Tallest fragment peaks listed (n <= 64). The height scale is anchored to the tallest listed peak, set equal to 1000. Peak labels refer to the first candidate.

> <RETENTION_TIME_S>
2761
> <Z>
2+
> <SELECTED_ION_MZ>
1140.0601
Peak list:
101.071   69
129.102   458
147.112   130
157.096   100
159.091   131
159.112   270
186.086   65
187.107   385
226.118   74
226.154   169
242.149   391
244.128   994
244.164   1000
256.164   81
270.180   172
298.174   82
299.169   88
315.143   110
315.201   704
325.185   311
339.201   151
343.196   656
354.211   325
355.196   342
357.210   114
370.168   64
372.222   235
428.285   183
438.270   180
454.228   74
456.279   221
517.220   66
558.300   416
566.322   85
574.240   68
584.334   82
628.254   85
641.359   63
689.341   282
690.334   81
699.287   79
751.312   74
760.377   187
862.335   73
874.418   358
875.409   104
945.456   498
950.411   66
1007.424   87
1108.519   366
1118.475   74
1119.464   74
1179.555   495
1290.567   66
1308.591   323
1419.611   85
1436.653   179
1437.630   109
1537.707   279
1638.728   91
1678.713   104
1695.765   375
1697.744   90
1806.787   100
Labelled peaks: 101.071 is immonium Q, 129.102 is y1-H2O, 147.112 is y1, 157.096 is internal-VG, 159.091 is immonium W, 159.112 is a2, 186.086 is internal-QG, 187.107 is b2, 226.118 is b3-H2O, 226.154 is y2-H2O, 242.149 is internal-LQ, 244.128 is b3, 244.164 is y2, 256.164 is internal-VGV, 270.180 is internal-GVL, 299.169 is internal-LQG, 315.143 is internal-WQ, 315.201 is a4, 325.185 is b4-H2O, 343.196 is b4, 354.211 is y3-H2O, 355.196 is y3-NH3, 372.222 is y3, 428.285 is a5, 438.270 is b5-H2O, 456.279 is b5, 517.220 is internal-AMWQ, 558.300 is y4, 566.322 is b6-H2O, 584.334 is b6, 641.359 is b7, 689.341 is y5, 760.377 is y6, 874.418 is y7, 945.456 is y8, 1108.519 is y9, 1179.555 is y10, 1308.591 is y11, 1436.653 is y12, 1537.707 is y13, 1695.765 is y15, 1806.787 is y16-NH3
Ranking:
#1 SVGVLQGTTQEAYANAMWQPK (confidence 0.99)
Elemental formula: C100H155N27O32S
Precursor mass error: +0.2 ppm
Matched intensity: 86%
Precursor neutral mass: 2278.106 Da
Stretches of unproven order: S1-V2

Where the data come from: The protein sample was treated with trypsin for digestion. MS instrument: Q Exactive HF.